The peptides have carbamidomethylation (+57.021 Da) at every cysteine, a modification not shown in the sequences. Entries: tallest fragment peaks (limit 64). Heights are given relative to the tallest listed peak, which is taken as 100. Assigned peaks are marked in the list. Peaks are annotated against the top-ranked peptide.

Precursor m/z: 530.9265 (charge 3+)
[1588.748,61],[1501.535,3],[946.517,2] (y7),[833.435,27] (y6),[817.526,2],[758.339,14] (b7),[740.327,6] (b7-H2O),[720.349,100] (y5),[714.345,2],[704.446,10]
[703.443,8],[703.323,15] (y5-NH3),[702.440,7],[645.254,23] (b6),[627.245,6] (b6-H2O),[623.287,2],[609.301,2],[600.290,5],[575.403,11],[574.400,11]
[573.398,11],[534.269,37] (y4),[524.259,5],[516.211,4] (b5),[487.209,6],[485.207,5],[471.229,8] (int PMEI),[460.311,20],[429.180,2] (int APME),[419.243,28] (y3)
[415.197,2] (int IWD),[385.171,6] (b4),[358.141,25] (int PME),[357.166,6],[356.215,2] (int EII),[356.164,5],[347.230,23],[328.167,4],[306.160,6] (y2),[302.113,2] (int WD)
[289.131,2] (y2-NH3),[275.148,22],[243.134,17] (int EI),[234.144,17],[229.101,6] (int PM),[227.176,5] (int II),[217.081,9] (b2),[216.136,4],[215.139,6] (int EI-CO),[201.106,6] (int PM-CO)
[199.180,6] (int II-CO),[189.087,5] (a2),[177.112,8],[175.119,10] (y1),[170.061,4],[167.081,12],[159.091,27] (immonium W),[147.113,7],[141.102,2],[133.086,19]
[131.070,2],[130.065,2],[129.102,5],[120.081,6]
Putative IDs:
1. TDAPMEIIWDIMR - 0.99
Formula: C70H111N17O21S2
Monoisotopic mass: 1589.7582 Da
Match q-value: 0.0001
Neutral mass: 1589.758 Da

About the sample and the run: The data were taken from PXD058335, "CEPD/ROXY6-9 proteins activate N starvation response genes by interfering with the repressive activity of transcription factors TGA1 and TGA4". Organism(s): Arabidopsis thaliana. Recorded for this sample: strain: Col-0; material: root; treatment: biotin 150 µM, 1 h; extract: streptavidin pull-down of biotinylated proteins. Digestion protease: trypsin. Measurements were performed with Q Exactive HF as the instrument. Note that fragments of known charge are reported as if singly charged.